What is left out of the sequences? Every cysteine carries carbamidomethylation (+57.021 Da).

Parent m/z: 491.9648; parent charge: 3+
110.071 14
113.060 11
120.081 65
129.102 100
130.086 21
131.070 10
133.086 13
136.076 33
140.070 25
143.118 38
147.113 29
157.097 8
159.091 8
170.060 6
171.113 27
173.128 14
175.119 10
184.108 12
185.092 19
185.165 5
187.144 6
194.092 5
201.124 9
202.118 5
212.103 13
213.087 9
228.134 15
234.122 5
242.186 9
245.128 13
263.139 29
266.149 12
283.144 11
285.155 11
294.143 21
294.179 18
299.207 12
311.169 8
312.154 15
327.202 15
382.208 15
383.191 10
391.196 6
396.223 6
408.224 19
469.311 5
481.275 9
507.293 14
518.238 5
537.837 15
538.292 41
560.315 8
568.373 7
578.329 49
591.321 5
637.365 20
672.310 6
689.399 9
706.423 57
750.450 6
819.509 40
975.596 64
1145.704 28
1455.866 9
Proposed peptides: {"QTVAVGVIKAVNFK": "confident, 99%"}
Modifications: none | Precursor error: +0.7 ppm | Matched intensity: 73% | Bonds covered: 10 of 13 | Order taken from the database: Q1-V3, G6-V7
Peak annotations: 147.113 (y1) | 294.179 (y2) | 408.224 (y3) | 507.293 (y4) | 578.329 (y5) | 706.423 (y6) | 819.509 (y7) | 975.596 (y9) | 537.837 (y10^2) | 1145.704 (y11) | 129.102 (y1-H2O) | 130.086 (y1-NH3) | 391.196 (y3-NH3) | 689.399 (y6-NH3) | 212.103 (b2-H2O) | 213.087 (b2-NH3) | 311.169 (b3-H2O) | 312.154 (b3-NH3) | 382.208 (b4-H2O) | 383.191 (b4-NH3) | 481.275 (b5-H2O) | 538.292 (b6-H2O) | 637.365 (b7-H2O) | 750.450 (b8-H2O) | 202.118 (a2) | 143.118 (internal-VA-CO) | 157.097 (internal-VG) | 171.113 (internal-VA) | 173.128 (internal-TV-CO) | 201.124 (internal-TV) | 228.134 (internal-AVG) | 242.186 (internal-IK) | 285.155 (internal-AVN) | 299.207 (internal-KAV) | 327.202 (internal-VAVG) | 120.081 (imm. F)

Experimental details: Species listed for the study: Spodoptera frugiperda and Trichoplusia ni. Sample conditions: strain: Sf21; material: cells; extract: tryptic peptides, high pH reversed-phase prefractionated; method: MaxQuant Andromeda peak list, HCD FTMS. For digestion, trypsin was used. Processing: isotope clusters collapsed and converted to charge 1; other peaks left as measured.